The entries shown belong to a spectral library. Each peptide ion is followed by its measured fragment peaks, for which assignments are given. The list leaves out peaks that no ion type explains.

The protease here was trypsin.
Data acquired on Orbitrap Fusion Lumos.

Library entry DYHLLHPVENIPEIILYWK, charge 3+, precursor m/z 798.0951
[110.071,32] (imm(H)), [129.102,25] (y1-H2O), [136.075,23] (imm(Y)), [147.113,27] (y1), [159.091,31] (imm(W)), [227.102,49] (int(PE)), [251.103,26] (a2), [326.171,23] (int(PVE)), [333.191,34] (y2), [340.186,52] (int(IPE)),
[416.156,41] (b3), [440.213,32] (int(PVEN)), [453.269,30] (int(IPEI)), [496.255,21] (y3), [529.240,35] (b4), [566.354,32] (int(PEIIL)), [609.340,30] (y4), [609.801,48] (b10^2), [642.321,41] (b5), [779.387,100] (b6),
[947.514,67] (y7-NH3), [1104.548,54] (b9), [1218.594,23] (b10)
Confidence: very high, 99%

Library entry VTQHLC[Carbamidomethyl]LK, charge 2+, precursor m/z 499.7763
[101.071,16] (imm(Q)), [110.071,19] (imm(H)), [129.102,29] (y1-H2O), [130.086,19] (y1-NH3), [147.112,32] (y1), [173.128,32] (a2), [183.113,11] (b2-H2O), [201.123,14] (b2), [230.113,11] (int(TQ)), [251.149,7] (int(HL)),
[260.196,22] (y2), [274.123,7] (int(LC[Carbamidomethyl])), [367.173,10] (int(TQH)), [411.177,7] (int(HLC[Carbamidomethyl])), [420.227,48] (y3), [438.246,6] (a4), [466.241,8] (b4), [533.310,49] (y4), [670.369,100] (y5), [739.351,16] (b6),
[781.402,69] (y6-NH3), [798.428,36] (y6), [881.461,14] (y7-H2O), [899.473,95] (y7), [998.538,87] (parent)
Confidence: very high, 99%

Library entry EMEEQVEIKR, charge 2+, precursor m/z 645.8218
[102.055,36] (a1), [175.119,76] (y1), [233.095,76] (a2), [243.079,35] (b2-H2O), [261.090,31] (b2), [372.121,32] (b3-H2O), [416.296,34] (y3), [545.339,79] (y4), [772.466,78] (y6), [901.509,92] (y7),
[1030.554,100] (y8), [1161.582,22] (y9)
Confidence: very high, 99%

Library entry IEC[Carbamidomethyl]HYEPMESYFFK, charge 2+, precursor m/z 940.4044
[110.071,48] (imm(H)), [120.081,76] (imm(F)), [129.102,35] (y1-H2O), [130.086,26] (y1-NH3), [133.043,23] (imm(C(cam))), [136.076,56] (imm(Y)), [147.113,44] (y1), [215.138,14] (a2), [243.133,17] (b2), [270.102,22] (int(C[Carbamidomethyl]H-CO)),
[294.180,69] (y2), [298.096,39] (int(C[Carbamidomethyl]H)), [301.129,14] (int(HY)), [358.141,36] (int(EPM)), [403.162,21] (b3), [412.160,15] (int(HYE-H2O)), [430.174,14] (int(HYE)), [441.248,42] (y3), [445.172,14] (int(PMES)), [461.159,18] (int(C[Carbamidomethyl]HY)),
[512.227,43] (a4), [540.223,36] (b4), [604.310,15] (y4), [675.290,38] (a5), [703.284,43] (b5), [804.328,17] (a6), [832.327,100] (b6), [1048.478,91] (y8), [1177.523,26] (y9), [1189.459,17] (b9),
[1258.481,26] (b10-H2O), [1276.496,17] (b10), [1340.583,30] (y10), [1421.536,15] (b11-H2O)
Confidence: very high, 99%

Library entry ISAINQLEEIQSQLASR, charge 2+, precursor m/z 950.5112
[157.134,7] (int(AI-CO)), [175.119,8] (y1), [183.112,20] (b2-H2O), [185.128,4] (int(AI)), [201.123,6] (b2), [228.133,6] (int(IN)), [243.109,15] (int(NQ)), [254.149,50] (b3-H2O), [262.151,11] (y2), [272.160,20] (b3),
[333.188,15] (y3), [356.192,18] (int(INQ)), [357.249,11] (a4), [385.244,4] (b4), [386.203,4] (int(SAIN)), [446.271,11] (y4), [574.328,6] (y5), [609.336,4] (b6-H2O), [610.318,10] (b6-NH3), [627.347,8] (b6),
[661.362,28] (y6), [772.393,8] (y7-NH3), [789.420,43] (y7), [902.503,40] (y8), [1013.537,9] (y9-H2O), [1031.546,52] (y9), [1142.570,12] (y10-H2O), [1160.588,100] (y10), [1273.670,69] (y11), [1384.703,13] (y12-NH3),
[1401.732,22] (y12), [1515.774,49] (y13)
Confidence: very high, 99%